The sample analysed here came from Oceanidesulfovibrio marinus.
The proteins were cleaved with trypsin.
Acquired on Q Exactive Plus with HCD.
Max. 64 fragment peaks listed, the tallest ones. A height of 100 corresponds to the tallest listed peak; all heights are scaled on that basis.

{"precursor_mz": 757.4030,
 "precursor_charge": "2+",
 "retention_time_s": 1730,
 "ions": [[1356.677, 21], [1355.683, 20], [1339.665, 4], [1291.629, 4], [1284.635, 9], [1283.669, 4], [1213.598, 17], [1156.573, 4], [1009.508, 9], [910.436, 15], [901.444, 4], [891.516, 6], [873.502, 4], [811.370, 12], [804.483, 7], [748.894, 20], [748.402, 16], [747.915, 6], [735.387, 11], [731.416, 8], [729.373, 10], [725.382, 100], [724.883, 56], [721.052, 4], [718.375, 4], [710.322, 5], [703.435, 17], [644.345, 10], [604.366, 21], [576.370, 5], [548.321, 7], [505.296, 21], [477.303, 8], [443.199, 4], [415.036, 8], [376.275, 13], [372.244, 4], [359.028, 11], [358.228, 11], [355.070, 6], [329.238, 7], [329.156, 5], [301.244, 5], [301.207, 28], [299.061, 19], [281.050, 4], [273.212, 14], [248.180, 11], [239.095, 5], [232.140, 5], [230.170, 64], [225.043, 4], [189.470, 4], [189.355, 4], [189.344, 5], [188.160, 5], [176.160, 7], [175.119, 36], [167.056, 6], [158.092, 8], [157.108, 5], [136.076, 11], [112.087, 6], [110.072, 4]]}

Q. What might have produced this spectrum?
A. {"[TMT6plex]-AGFVVTSYNNGR": "very high, 99%"}

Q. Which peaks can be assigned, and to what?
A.
112.087 imm(R-NH3)
136.076 imm(Y)
157.108 y1-H2O
158.092 y1-NH3
175.119 y1
230.170 whole tag
232.140 y2
273.212 a1
301.207 b1
329.156 y3-NH3
358.228 b2
443.199 y4-NH3
477.303 a3
505.296 b3
576.370 a4
604.366 b4
703.435 b5
710.322 y6
748.402 p-H2O++
748.894 p-NH3++
804.483 b6
811.370 y7
873.502 b7-H2O
891.516 b7
910.436 y8
1009.508 y9
1156.573 y10
1213.598 y11

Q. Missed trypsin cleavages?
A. No site was missed.

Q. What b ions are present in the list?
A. b1, b2, b3, b4, b5, b6 and b7.

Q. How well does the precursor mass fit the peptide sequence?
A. Computed m/z 757.4017, giving +1.8 ppm error.

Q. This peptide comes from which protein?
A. Chemotaxis protein CheV (E8L03_12295, A0ABX6NHC1), residues 205 to 216 (shared; other genes: 1).